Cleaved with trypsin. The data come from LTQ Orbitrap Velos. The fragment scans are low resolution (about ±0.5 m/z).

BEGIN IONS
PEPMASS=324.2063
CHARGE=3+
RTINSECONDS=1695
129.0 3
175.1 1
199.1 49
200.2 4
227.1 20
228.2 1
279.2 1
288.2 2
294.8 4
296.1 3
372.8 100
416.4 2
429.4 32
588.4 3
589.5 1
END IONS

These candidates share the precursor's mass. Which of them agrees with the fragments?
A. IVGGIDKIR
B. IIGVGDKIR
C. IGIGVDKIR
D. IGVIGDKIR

Option B.

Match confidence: 0.99
Ions assigned: y1 +R (175.1), y2 +I (288.2), y5 +GDK (588.4), y5^2 (294.8), y7^2 +GV (372.8), y8^2 +I (429.4), b2 +II (227.1), a2 (199.1), y5 iso1 (589.5)